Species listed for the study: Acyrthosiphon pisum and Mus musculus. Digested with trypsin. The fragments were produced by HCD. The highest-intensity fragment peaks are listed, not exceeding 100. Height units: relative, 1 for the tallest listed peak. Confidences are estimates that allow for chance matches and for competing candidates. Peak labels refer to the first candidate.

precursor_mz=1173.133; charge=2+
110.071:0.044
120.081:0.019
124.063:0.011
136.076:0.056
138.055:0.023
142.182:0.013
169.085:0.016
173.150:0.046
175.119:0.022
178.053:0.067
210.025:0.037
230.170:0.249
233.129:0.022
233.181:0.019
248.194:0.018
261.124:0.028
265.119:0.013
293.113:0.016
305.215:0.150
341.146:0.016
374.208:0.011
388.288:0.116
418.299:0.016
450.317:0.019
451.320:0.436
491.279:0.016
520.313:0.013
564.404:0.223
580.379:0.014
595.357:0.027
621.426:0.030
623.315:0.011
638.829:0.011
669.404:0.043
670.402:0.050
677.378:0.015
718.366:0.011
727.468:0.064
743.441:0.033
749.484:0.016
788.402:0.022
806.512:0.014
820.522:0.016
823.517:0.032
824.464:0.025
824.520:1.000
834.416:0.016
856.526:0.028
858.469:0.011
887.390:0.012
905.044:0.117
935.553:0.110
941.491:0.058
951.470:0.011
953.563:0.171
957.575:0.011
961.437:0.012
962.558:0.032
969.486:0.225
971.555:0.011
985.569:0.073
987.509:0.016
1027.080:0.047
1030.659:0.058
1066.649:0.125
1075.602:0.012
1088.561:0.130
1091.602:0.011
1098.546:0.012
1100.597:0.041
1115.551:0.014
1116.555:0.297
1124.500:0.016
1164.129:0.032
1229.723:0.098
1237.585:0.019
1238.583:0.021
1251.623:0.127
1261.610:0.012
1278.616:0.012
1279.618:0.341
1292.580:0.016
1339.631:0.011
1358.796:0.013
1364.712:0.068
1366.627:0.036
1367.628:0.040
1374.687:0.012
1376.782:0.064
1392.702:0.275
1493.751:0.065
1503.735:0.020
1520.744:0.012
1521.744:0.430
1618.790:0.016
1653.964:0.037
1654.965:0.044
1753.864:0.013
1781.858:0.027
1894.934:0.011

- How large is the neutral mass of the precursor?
  2344.251 Da, calculated as (m/z − 1.00728) × 2.

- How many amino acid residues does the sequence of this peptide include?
  It contains 13 residues.

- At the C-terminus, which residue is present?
  K, lysine.

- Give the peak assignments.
  451.320 is y1; 564.404 is y2; 727.468 is y3; 824.520 is y4; 953.563 is y5; 1066.649 is y6; 1376.782 is y8; 905.044 is y9 2+; 962.558 is y10 2+; 1027.080 is y11 2+; 1091.602 is y12 2+; 293.113 is b2; 969.486 is b5; 1116.555 is b6; 1279.618 is b7; 1392.702 is b8; 1521.744 is b9; 1618.790 is b10; 1781.858 is b11; 1894.934 is b12; 806.512 is y4-H2O; 935.553 is y5-H2O; 951.470 is b5-H2O; 1098.546 is b6-H2O; 1261.610 is b7-H2O; 1374.687 is b8-H2O; 1503.735 is b9-H2O; 265.119 is a2; 941.491 is a5; 1088.561 is a6; 1251.623 is a7; 1364.712 is a8; 1493.751 is a9; 1753.864 is a11; 1164.129 is p-H2O 2+; 233.129 is PY-CO internal; 261.124 is PY internal; 374.208 is PYL internal; 580.379 is K(+304.21)F internal; 677.378 is EDK(+304.21) internal; 743.441 is K(+304.21)FY internal; 856.526 is K(+304.21)FYL internal; 858.469 is DK(+304.21)FY internal; 120.081 is imm. F; 136.076 is imm. Y; 305.215 is cleaved tag

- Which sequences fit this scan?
  YEEDK(+304.21)FYLEPYLK(+304.21)
Probability: 99%

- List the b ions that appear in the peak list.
  b2, b5, b6, b7, b8, b9, b10, b11 and b12.

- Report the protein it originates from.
  Cytochrome b-c1 complex subunit 7 (Uqcrb, Q9D855, Mus musculus), residues 84 to 96.

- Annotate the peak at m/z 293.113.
  It is b2 at m/z 293.113: the first 2 residues (YE), charge 1+.

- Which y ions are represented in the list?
  y1, y2, y3, y4, y5, y6, y8, y9, y10, y11 and y12.